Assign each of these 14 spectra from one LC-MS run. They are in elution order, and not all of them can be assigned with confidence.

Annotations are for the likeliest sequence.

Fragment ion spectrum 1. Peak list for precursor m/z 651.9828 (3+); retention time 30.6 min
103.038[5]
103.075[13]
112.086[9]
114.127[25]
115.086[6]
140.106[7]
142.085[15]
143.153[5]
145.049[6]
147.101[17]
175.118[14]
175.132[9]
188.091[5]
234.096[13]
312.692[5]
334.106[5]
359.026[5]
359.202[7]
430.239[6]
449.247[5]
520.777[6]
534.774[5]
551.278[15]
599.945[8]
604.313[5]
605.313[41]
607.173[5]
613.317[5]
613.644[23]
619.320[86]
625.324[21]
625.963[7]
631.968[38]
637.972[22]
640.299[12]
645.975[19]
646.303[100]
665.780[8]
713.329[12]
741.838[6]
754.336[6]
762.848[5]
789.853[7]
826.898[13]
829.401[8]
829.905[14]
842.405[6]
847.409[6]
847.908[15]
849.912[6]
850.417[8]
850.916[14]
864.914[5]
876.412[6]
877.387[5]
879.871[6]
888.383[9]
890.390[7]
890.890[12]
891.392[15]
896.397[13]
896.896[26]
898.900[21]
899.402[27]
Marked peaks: 175.118 is y1 | 359.202 is y3 | 430.239 is y4 | 665.780 is y11(2+) | 312.692 is b2(2+) | 534.774 is b6(2+) | 762.848 is b9(2+) | 754.336 is b9-NH3(2+) | 789.853 is b10-NH3(2+) | 619.320 is prec-H3PO4(3+) | 645.975 is prec-H2O(3+) | 646.303 is prec-NH3(3+) | 112.086 is imm. R-NH3
Rank 1: (tmtpro)-YRPSMEGY(ph)RAPSR
Match confidence: fairly high, 85%
Molecular formula: C75[13C]7H130N23[15N]2O26PS
Monoisotopic mass: 1952.9253 Da
Intensity explained: 31%
Protein: Catenin delta-1 (CTNND1, O60716)
Observed mass: 1952.927 Da
Order not shown by the fragments: Y1-R2, P3-E6, G7-R9, P11-S12

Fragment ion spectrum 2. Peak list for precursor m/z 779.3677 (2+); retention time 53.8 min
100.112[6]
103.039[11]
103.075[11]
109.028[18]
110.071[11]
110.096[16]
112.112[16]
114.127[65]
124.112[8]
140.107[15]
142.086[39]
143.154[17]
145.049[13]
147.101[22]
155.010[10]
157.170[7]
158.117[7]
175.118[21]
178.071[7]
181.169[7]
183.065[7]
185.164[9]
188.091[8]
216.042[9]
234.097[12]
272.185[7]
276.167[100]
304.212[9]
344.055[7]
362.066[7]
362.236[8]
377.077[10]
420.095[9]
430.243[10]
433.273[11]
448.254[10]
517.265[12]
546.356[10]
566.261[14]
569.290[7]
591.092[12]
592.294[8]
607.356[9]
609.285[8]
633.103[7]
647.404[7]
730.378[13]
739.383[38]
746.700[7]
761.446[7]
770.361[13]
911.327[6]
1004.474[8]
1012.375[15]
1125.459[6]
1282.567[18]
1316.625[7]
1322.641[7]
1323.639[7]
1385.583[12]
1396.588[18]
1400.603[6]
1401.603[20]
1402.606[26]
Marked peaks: 175.118 is y1 | 276.167 is y2 | 911.327 is y7 | 1012.375 is y8 | 1125.459 is y9 | 362.236 is b1 | 433.273 is b2 | 546.356 is b3 | 647.404 is b4 | 761.446 is b6 | 1004.474 is b7 | 1282.567 is b9 | 730.378 is prec-H3PO4(2+) | 770.361 is prec-H2O(2+) | 216.042 is imm. Y(ph)
Rank 1: (tmtpro)-GALTGGY(ph)YDTR
Match confidence: fairly high, 90%
Next best: (tmtpro)-GALTGGYY(ph)DTR (very low, 5%)
The site of the modification is ambiguous.
Molecular formula: C59[13C]7H102N15[15N]2O24P
Monoisotopic mass: 1556.7197 Da
Intensity explained: 29%
Protein: Structural maintenance of chromosomes protein 3 (SMC3, Q9UQE7)
Observed mass: 1556.721 Da
Order not shown by the fragments: Y8-D9

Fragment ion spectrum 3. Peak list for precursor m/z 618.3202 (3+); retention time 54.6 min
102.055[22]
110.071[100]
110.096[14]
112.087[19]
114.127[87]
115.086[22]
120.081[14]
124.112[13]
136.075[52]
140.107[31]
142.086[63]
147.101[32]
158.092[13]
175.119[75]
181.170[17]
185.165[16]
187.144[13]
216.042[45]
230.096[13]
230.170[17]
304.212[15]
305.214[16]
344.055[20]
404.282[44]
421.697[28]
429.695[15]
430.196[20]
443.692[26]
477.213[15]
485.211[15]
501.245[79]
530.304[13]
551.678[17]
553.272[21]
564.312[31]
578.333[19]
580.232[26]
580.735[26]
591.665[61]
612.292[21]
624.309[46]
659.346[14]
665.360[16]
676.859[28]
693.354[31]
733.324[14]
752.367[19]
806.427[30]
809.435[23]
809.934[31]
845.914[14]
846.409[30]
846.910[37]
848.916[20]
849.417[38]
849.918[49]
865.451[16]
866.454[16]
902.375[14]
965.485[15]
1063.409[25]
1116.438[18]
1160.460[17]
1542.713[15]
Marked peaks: 175.119 is y1 | 501.245 is y3 | 1116.438 is y8 | 676.859 is b6(2+) | 158.092 is y1-NH3 | 112.087 is imm. R-NH3 | 136.075 is imm. Y | 216.042 is imm. Y(ph) | 305.214 is cleaved tag
Rank 1: (tmtpro)-K(tmtpro)IY(ph)SGDYYR
Match confidence: fairly high, 90%
Molecular formula: C70[13C]14H128N15[15N]4O25P
Monoisotopic mass: 1851.9417 Da
Intensity explained: 19%
Observed mass: 1851.939 Da
Order not shown by the fragments: I2-D6

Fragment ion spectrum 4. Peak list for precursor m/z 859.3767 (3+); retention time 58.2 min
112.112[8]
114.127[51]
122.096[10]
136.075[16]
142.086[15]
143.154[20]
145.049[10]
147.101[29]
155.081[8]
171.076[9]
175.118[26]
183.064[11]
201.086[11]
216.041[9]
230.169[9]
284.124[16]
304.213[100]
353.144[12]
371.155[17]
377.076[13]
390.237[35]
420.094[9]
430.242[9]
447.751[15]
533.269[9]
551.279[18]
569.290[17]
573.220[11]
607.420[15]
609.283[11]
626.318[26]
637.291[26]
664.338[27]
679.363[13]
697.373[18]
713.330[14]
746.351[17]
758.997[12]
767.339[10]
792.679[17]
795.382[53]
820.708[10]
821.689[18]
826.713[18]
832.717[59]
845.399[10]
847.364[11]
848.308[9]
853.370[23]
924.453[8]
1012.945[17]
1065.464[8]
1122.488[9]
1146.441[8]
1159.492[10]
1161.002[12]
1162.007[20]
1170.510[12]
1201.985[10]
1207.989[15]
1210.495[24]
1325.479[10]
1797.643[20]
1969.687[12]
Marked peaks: 175.118 is y1 | 607.420 is y2 | 304.213 is y2(2+) | 390.237 is y4(2+) | 447.751 is y5(2+) | 626.318 is y8(2+) | 1012.945 is y13(2+) | 758.997 is y15(3+) | 792.679 is y16(3+) | 821.689 is y17(3+) | 201.086 is b2 | 1325.479 is b10 | 1797.643 is b14 | 1969.687 is b16 | 284.124 is b3-H2O | 371.155 is b4-H2O | 826.713 is prec-H3PO4(3+) | 853.370 is prec-H2O(3+) | 136.075 is imm. Y | 216.041 is imm. Y(ph)
Rank 1: (ac)-ASTSYDY(ph)C(cam)RVPMEDGDK(tmtpro)R
Match confidence: fairly high, 85%
Molecular formula: C98[13C]7H164N27[15N]2O40PS2
Monoisotopic mass: 2575.1045 Da
Intensity explained: 38%
Protein: Bone marrow stromal antigen 2 (BST2, Q10589)
Observed mass: 2575.108 Da
Order not shown by the fragments: S4-Y5, D6-V10, P11-E13, G15-D16

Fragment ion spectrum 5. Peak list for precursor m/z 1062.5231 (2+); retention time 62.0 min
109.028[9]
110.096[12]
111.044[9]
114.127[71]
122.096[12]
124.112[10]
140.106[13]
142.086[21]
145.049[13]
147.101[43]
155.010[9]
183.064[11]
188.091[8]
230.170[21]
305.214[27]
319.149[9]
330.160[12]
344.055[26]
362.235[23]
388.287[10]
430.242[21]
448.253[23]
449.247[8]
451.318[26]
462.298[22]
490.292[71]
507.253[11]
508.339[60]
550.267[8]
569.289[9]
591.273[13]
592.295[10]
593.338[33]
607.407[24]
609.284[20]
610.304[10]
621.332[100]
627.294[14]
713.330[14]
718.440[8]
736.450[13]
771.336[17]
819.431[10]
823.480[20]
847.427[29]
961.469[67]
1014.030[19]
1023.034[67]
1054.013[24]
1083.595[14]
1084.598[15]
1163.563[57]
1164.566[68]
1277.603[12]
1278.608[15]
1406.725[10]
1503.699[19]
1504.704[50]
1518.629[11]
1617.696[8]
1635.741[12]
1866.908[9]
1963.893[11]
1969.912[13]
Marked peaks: 451.318 is y1 | 508.339 is y2 | 607.407 is y3 | 736.450 is y4 | 823.480 is y5 | 1163.563 is y7 | 1277.603 is y8 | 1503.699 is y10 | 362.235 is b1 | 490.292 is b2 | 621.332 is b3 | 847.427 is b5 | 961.469 is b6 | 718.440 is y4-H2O | 462.298 is a2 | 593.338 is a3 | 819.431 is a5 | 305.214 is cleaved tag | 1164.566 is y7+i | 1278.608 is y8+i
Rank 1: (tmtpro)-GQMPENPY(ph)SEVGK(tmtpro)
Match confidence: high, 99%
Molecular formula: C77[13C]14H145N18[15N]4O31PS
Monoisotopic mass: 2123.0256 Da
Intensity explained: 48%
Protein: SH3 and multiple ankyrin repeat domains protein 2 (SHANK2, Q9UPX8)
Observed mass: 2123.032 Da
Order not shown by the fragments: P4-E5, P7-Y8

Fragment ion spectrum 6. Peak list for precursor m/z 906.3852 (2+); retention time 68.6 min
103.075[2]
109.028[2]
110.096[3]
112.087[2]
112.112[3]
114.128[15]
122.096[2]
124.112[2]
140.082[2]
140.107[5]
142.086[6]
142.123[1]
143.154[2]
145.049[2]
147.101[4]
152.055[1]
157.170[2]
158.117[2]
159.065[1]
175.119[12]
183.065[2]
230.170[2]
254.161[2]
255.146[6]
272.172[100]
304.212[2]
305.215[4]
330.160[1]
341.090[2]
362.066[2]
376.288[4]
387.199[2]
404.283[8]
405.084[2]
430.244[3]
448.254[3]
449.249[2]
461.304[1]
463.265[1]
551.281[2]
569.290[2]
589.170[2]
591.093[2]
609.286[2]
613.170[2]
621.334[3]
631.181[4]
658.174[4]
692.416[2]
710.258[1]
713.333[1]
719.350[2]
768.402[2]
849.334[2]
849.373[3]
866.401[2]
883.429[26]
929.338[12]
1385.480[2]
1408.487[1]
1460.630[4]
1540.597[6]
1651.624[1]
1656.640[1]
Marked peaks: 175.119 is y1 | 272.172 is y2 | 387.199 is y3 | 929.338 is y7 | 1408.487 is y11 | 404.283 is b1 | 461.304 is b2 | 621.334 is b3 | 768.402 is b4 | 883.429 is b5 | 1540.597 is b10 | 254.161 is y2-H2O | 255.146 is y2-NH3 | 376.288 is a1 | 341.090 is PY(ph) internal | 658.174 is PY(ph)SDD internal | 112.087 is imm. R-NH3 | 305.215 is cleaved tag
Rank 1: (tmtpro)-VGC(cam)FDPY(ph)SDDPR
Match confidence: high, 98%
Molecular formula: C69[13C]7H112N17[15N]2O28PS
Monoisotopic mass: 1810.7558 Da
Intensity explained: 63%
Protein: Lethal(2) giant larvae protein homolog 1 (LLGL1, Q15334)
Observed mass: 1810.756 Da
Order not shown by the fragments: P6-D9

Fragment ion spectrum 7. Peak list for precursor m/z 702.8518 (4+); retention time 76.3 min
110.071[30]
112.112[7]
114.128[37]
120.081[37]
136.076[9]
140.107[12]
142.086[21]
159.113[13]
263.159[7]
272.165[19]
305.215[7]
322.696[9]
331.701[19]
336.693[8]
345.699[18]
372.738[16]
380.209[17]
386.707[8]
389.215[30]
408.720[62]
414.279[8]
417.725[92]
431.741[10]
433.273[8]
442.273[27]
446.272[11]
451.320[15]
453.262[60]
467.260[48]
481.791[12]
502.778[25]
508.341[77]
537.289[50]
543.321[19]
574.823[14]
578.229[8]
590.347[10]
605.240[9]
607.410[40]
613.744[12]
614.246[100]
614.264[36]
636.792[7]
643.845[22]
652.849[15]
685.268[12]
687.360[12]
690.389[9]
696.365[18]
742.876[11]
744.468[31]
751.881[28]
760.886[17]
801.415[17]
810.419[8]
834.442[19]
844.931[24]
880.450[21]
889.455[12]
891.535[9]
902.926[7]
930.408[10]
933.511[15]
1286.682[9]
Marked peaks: 451.320 is y1 | 508.341 is y2 | 607.410 is y3 | 744.468 is y4 | 372.738 is y4(2+) | 891.535 is y5 | 446.272 is y5(2+) | 481.791 is y6(2+) | 574.823 is y8(2+) | 902.926 is y14(2+) | 442.273 is b1 | 543.321 is b2 | 272.165 is b2(2+) | 690.389 is b3 | 345.699 is b3(2+) | 389.215 is b4(2+) | 834.442 is b5 | 417.725 is b5(2+) | 933.511 is b6 | 467.260 is b6(2+) | 502.778 is b7(2+) | 652.849 is y10-H3PO4(2+) | 696.365 is y11-H3PO4(2+) | 760.886 is y12-H3PO4(2+) | 889.455 is y15-H3PO4(2+) | 263.159 is b2-H2O(2+) | 336.693 is b3-H2O(2+) | 380.209 is b4-H2O(2+) | 408.720 is b5-H2O(2+) | 537.289 is b8-H2O(2+) | 414.279 is a1 | 110.071 is imm. H | 120.081 is imm. F | 305.215 is cleaved tag
Rank 1: (tmtpro)-HTFSGVASVESS(ph)SGEAFHVGK(tmtpro)
Match confidence: low, 45%
Next best: (tmtpro)-HTFSGVASVESSS(ph)GEAFHVGK(tmtpro) (low, 45%); (tmtpro)-HTFSGVASVES(ph)SSGEAFHVGK(tmtpro) (very low, 5%)
The site of the modification is ambiguous.
Protein: Alpha-2-HS-glycoprotein (AHSG, P12763)
Observed mass: 2807.378 Da

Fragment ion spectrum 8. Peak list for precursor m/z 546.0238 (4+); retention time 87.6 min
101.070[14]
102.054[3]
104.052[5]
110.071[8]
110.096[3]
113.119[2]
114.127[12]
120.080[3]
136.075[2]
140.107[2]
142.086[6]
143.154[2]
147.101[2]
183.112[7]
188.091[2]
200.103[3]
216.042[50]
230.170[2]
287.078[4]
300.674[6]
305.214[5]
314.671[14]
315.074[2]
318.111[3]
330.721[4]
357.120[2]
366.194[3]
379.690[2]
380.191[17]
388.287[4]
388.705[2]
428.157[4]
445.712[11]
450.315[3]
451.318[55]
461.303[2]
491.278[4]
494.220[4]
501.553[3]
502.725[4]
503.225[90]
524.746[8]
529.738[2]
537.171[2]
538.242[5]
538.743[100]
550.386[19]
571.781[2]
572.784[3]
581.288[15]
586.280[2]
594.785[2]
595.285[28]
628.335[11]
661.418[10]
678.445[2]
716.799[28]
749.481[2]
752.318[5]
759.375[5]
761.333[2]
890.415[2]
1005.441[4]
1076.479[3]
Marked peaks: 451.318 is y1 | 550.386 is y2 | 678.445 is y3 | 749.481 is y4 | 491.278 is b2 | 628.335 is b3 | 314.671 is b3(2+) | 759.375 is b4 | 380.191 is b4(2+) | 890.415 is b5 | 445.712 is b5(2+) | 1005.441 is b6 | 503.225 is b6(2+) | 1076.479 is b7 | 538.743 is b7(2+) | 595.285 is b8(2+) | 716.799 is b9(2+) | 752.318 is b10(2+) | 661.418 is y3-NH3 | 494.220 is b6-H2O(2+) | 529.738 is b7-H2O(2+) | 586.280 is b8-H2O(2+) | 200.103 is AQ internal | 287.078 is Y(ph)A-CO internal | 315.074 is Y(ph)A internal | 318.111 is MDA internal | 357.120 is LY(ph) internal | 428.157 is ALY(ph) internal | 101.070 is imm. Q | 102.054 is imm. E | 104.052 is imm. M | 110.071 is imm. H | 136.075 is imm. Y | 216.042 is imm. Y(ph) | 305.214 is cleaved tag
Rank 1: (tmtpro)-EGHMMDALY(ph)AQVK(tmtpro)
Match confidence: high, 99%
Molecular formula: C80[13C]14H152N19[15N]4O29PS2
Monoisotopic mass: 2180.0656 Da
Intensity explained: 82%
Protein: Partitioning defective 3 homolog (PARD3, Q8TEW0)
Observed mass: 2180.066 Da
Order not shown by the fragments: E1-G2

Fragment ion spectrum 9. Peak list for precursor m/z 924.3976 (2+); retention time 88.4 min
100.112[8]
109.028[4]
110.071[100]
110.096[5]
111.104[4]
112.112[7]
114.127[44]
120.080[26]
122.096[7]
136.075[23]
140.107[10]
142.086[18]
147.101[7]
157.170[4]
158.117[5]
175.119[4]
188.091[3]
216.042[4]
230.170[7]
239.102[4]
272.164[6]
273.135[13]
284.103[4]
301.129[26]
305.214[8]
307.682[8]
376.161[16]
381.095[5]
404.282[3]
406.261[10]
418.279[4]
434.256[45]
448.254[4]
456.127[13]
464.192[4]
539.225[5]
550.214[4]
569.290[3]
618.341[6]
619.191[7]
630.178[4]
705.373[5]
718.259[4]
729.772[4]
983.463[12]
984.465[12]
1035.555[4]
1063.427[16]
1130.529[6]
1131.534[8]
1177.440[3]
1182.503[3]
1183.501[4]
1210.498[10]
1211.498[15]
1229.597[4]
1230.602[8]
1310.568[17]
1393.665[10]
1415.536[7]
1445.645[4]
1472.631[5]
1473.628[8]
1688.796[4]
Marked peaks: 239.102 is y2 | 376.161 is y3 | 619.191 is y4 | 718.259 is y5 | 434.256 is b1 | 618.341 is b3 | 705.373 is b4 | 983.463 is b6 | 1130.529 is b7 | 1229.597 is b8 | 1472.631 is b9 | 406.261 is a1 | 273.135 is HY-CO internal | 301.129 is HY internal | 381.095 is Y(ph)H internal | 550.214 is PSSYD internal | 110.071 is imm. H | 120.080 is imm. F | 136.075 is imm. Y | 216.042 is imm. Y(ph) | 305.214 is cleaved tag | 984.465 is b6+i | 1131.534 is b7+i | 1473.628 is b9+i
Rank 1: (tmtpro)-EPSSYDFVY(ph)HYG
Match confidence: high, 98%
Molecular formula: C77[13C]7H112N15[15N]2O28P
Monoisotopic mass: 1846.7776 Da
Intensity explained: 54%
Protein: Engulfment and cell motility protein 2 (ELMO2, Q96JJ3)
Observed mass: 1846.781 Da
Order not shown by the fragments: P2-S3, Y5-D6, Y11-G12

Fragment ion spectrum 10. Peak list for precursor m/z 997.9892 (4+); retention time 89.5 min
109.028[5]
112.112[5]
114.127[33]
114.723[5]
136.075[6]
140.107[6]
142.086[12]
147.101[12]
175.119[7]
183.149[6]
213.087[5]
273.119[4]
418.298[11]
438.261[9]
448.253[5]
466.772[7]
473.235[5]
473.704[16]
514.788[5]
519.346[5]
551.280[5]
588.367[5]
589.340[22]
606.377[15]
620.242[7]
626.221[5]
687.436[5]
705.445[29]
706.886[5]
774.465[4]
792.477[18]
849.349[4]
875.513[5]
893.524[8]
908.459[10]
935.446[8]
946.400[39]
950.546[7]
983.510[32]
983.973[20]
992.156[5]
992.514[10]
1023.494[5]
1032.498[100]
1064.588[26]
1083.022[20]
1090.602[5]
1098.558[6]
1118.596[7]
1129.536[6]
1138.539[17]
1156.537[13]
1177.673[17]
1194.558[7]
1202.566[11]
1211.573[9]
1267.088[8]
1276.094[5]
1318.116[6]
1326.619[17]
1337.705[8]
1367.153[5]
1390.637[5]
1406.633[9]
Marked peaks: 175.119 is y1 | 620.242 is y4 | 849.349 is y6 | 946.400 is y7 | 473.704 is y7(2+) | 1156.537 is y9 | 1390.637 is y11 | 935.446 is y15(2+) | 983.973 is y16(2+) | 1032.498 is y17(2+) | 1083.022 is y18(2+) | 1211.573 is y20(2+) | 1276.094 is y21(2+) | 1326.619 is y22(2+) | 1406.633 is y23(2+) | 418.298 is b1 | 519.346 is b2 | 606.377 is b3 | 705.445 is b4 | 792.477 is b5 | 893.524 is b6 | 950.546 is b7 | 1064.588 is b8 | 1177.673 is b9 | 1337.705 is b10 | 1023.494 is y17-H2O(2+) | 1202.566 is y20-H2O(2+) | 1267.088 is y21-H2O(2+) | 1318.116 is y22-NH3(2+) | 588.367 is b3-H2O | 687.436 is b4-H2O | 774.465 is b5-H2O | 875.513 is b6-H2O | 273.119 is TGN internal | 136.075 is imm. Y
Rank 1: (tmtpro)-ITSVSTGNLC(cam)TEEQTPPPRPEAYPIPTQTY(ph)TR
Match confidence: high, 99%
Molecular formula: C164[13C]7H272N43[15N]2O60PS
Monoisotopic mass: 3987.9250 Da
Intensity explained: 64%
Protein: Afadin (AFDN, P55196)
Observed mass: 3987.928 Da
Order not shown by the fragments: E13-Q14, P18-E21, A22-Y23, P24-I25, T27-Q28, T29-T31

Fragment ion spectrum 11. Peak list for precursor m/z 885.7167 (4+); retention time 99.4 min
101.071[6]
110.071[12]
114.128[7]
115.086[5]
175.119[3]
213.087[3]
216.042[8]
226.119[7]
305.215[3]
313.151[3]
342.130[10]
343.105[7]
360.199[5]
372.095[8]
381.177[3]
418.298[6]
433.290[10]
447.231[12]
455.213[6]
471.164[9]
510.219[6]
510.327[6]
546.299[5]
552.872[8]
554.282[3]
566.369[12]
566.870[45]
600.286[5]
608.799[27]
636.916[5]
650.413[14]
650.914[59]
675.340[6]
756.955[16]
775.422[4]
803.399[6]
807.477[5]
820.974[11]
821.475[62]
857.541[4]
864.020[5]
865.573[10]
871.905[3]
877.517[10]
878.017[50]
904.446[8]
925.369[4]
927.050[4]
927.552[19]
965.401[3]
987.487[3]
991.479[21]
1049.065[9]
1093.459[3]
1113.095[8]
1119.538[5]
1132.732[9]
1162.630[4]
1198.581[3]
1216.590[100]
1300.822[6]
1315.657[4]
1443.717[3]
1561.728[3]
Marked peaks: 175.119 is y1 | 360.199 is y4 | 447.231 is y5 | 546.299 is y6 | 675.340 is y7 | 803.399 is y8 | 904.446 is y9 | 991.479 is y10 | 1119.538 is y11 | 1216.590 is y12 | 608.799 is y12(2+) | 1315.657 is y13 | 1443.717 is y14 | 865.573 is b3 | 433.290 is b3(2+) | 510.327 is b5(2+) | 1132.732 is b6 | 566.870 is b6(2+) | 1300.822 is b8 | 650.914 is b8(2+) | 756.955 is b10(2+) | 821.475 is b11(2+) | 878.017 is b12(2+) | 927.552 is b13(2+) | 1049.065 is b14(2+) | 1113.095 is b15(2+) | 1162.630 is b16(2+) | 1198.581 is y12-H2O | 600.286 is y12-NH3(2+) | 213.087 is PD internal | 226.119 is PQ internal | 313.151 is PQS internal | 342.130 is PDE internal | 343.105 is VY(ph) internal | 372.095 is Y(ph)Q internal | 381.177 is PAPD internal | 455.213 is PDEL internal | 471.164 is VY(ph)Q internal | 510.219 is PAPDE internal | 554.282 is PDELV internal | 101.071 is imm. Q | 216.042 is imm. Y(ph) | 305.215 is cleaved tag
Rank 1: (tmtpro)-AGK(tmtpro)PGLPAPDELVY(ph)QVPQSTQEVSGAGR
Match confidence: high, 99%
Molecular formula: C140[13C]14H250N37[15N]4O51P
Monoisotopic mass: 3538.8318 Da
Intensity explained: 82%
Protein: Discoidin, CUB and LCCL domain-containing protein 2 (DCBLD2, Q96PD2)
Observed mass: 3538.838 Da
Order not shown by the fragments: A1-K3, P4-G5, P7-A8, P9-D10, G25-G27

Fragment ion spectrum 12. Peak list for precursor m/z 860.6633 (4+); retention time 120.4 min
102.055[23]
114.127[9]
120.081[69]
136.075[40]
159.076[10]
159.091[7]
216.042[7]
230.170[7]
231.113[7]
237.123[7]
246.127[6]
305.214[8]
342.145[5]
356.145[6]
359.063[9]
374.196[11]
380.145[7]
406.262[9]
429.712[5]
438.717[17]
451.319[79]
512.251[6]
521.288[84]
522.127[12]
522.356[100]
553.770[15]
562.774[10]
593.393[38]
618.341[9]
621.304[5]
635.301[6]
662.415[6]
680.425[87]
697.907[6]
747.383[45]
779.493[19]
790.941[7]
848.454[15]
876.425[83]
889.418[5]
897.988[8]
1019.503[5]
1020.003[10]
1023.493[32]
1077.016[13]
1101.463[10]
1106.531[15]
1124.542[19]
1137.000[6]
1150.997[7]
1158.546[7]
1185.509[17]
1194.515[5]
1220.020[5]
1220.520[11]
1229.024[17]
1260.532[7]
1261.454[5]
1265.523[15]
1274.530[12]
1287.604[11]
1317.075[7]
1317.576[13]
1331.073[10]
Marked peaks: 451.319 is y1 | 522.356 is y2 | 593.393 is y3 | 680.425 is y4 | 779.493 is y5 | 697.907 is y10(2+) | 790.941 is y12(2+) | 848.454 is y13(2+) | 897.988 is y14(2+) | 1019.503 is y15(2+) | 1077.016 is y16(2+) | 1158.546 is y17(2+) | 406.262 is b1 | 521.288 is b2 | 618.341 is b3 | 747.383 is b4 | 876.425 is b5 | 1023.493 is b6 | 1124.542 is b7 | 1287.604 is b8 | 1101.463 is b15(2+) | 1150.997 is b16(2+) | 1194.515 is b17(2+) | 1274.530 is b18(2+) | 1331.073 is b19(2+) | 662.415 is y4-H2O | 1106.531 is b7-H2O | 1185.509 is b17-H2O(2+) | 1265.523 is b18-H2O(2+) | 159.076 is SA internal | 356.145 is PEE internal | 359.063 is DY(ph) internal | 380.145 is TYD internal | 522.127 is YDY(ph) internal | 102.055 is imm. E | 120.081 is imm. F | 136.075 is imm. Y | 216.042 is imm. Y(ph) | 305.214 is cleaved tag | 1020.003 is y15(2+)+i
Rank 1: (tmtpro)-TDPEEFTYDY(ph)VDADRVSC(cam)IVSAAK(tmtpro)
Match confidence: high, 98%
Molecular formula: C135[13C]14H230N31[15N]4O53PS
Monoisotopic mass: 3438.6188 Da
Intensity explained: 83%
Protein: Actin filament-associated protein 1-like 2 (AFAP1L2, Q8N4X5)
Observed mass: 3438.624 Da
Order not shown by the fragments: A13-D14

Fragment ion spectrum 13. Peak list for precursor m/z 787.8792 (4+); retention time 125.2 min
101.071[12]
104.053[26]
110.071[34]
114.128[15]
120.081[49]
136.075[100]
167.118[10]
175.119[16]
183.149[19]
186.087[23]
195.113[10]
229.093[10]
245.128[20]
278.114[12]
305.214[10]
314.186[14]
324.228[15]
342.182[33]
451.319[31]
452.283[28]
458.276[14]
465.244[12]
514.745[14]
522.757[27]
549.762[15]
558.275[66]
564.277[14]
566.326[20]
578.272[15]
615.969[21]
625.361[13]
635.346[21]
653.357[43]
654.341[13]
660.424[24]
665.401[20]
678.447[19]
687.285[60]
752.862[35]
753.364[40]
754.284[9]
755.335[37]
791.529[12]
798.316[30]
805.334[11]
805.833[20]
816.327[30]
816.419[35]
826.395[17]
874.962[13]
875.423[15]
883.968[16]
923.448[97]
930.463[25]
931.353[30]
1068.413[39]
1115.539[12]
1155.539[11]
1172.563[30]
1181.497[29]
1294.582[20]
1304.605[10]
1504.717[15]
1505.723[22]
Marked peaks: 175.119 is y1 | 687.285 is y5 | 816.327 is y6 | 931.353 is y7 | 1068.413 is y8 | 1181.497 is y9 | 1294.582 is y10 | 1504.717 is y12 | 752.862 is y12(2+) | 826.395 is y13(2+) | 923.448 is y15(2+) | 615.969 is y15(3+) | 452.283 is b1 | 566.326 is b2 | 653.357 is b3 | 816.419 is b4 | 930.463 is b5 | 1115.539 is b7 | 1172.563 is b8 | 798.316 is y6-H2O | 635.346 is b3-H2O | 1155.539 is b8-NH3 | 625.361 is a3 | 167.118 is PP-CO internal | 186.087 is NA internal | 195.113 is PP internal | 229.093 is NN internal | 245.128 is PF internal | 278.114 is YN internal | 324.228 is PII internal | 342.182 is PPF internal | 665.401 is PPFPII internal | 104.053 is imm. M | 110.071 is imm. H | 120.081 is imm. F | 136.075 is imm. Y | 305.214 is cleaved tag | 753.364 is y12(2+)+i | 1505.723 is y12+i
Rank 1: (tmtpro)-FNSYNNAGMPPFPIIIHDEPTY(ph)AR
Match confidence: high, 99%
Molecular formula: C135[13C]7H208N33[15N]2O42PS
Monoisotopic mass: 3147.4850 Da
Intensity explained: 70%
Protein: Inactive tyrosine-protein kinase PEAK1 (PEAK1, Q9H792)
Observed mass: 3147.488 Da
Order not shown by the fragments: N6-A7, P13-I14, P20-A23

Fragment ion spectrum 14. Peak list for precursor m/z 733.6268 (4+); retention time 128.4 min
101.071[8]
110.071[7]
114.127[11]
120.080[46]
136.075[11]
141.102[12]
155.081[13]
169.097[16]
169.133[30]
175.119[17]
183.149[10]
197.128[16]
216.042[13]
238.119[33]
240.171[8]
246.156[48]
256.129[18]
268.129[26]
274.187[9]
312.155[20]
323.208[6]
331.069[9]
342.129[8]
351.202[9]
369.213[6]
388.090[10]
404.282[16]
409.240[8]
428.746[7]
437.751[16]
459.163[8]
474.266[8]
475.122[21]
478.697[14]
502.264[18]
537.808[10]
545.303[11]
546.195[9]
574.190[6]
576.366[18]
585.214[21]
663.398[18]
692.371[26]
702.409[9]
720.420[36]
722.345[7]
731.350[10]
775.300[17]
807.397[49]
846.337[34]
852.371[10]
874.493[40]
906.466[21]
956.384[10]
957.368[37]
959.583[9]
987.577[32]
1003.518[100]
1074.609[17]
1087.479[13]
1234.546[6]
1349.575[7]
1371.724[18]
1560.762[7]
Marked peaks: 175.119 is y1 | 246.156 is y2 | 474.266 is y4 | 545.303 is y5 | 692.371 is y6 | 807.397 is y7 | 906.466 is y8 | 1003.518 is y9 | 502.264 is y9(2+) | 1371.724 is y13 | 404.282 is b1 | 576.366 is b3 | 663.398 is b4 | 720.420 is b5 | 874.493 is b7 | 987.577 is b8 | 1074.609 is b9 | 1560.762 is b13 | 702.409 is b5-H2O | 959.583 is a8 | 141.102 is PA-CO internal | 155.081 is GP internal | 169.097 is PA internal | 169.133 is VP-CO internal | 197.128 is VP internal | 238.119 is PAS-H2O internal | 256.129 is PAS internal | 312.155 is PVD internal | 331.069 is SY(ph) internal | 369.213 is PASL internal | 388.090 is SY(ph)G internal | 475.122 is SSY(ph)G internal | 120.080 is imm. F | 136.075 is imm. Y | 216.042 is imm. Y(ph)
Rank 1: (tmtpro)-VTASGPGLSSY(ph)GVPASLPVDFAIDAR
Match confidence: high, 98%
Molecular formula: C122[13C]7H205N30[15N]2O43P
Monoisotopic mass: 2930.4751 Da
Intensity explained: 69%
Protein: Filamin-B (FLNB, O75369)
Observed mass: 2930.478 Da
Order not shown by the fragments: T2-A3, P6-G7, S10-V13, P14-L17, I23-D24

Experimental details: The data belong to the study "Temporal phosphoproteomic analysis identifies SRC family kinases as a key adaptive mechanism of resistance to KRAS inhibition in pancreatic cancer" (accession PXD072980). Organism of origin: Homo sapiens. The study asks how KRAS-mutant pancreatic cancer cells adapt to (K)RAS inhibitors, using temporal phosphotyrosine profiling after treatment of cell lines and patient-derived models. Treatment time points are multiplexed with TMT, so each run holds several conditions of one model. Sample conditions: strain: Panc 04.03; material: pancreatic cancer cells. Digestion of the proteins employed trypsin. Peptides were fragmented with HCD and the spectra were recorded on Orbitrap Exploris 480.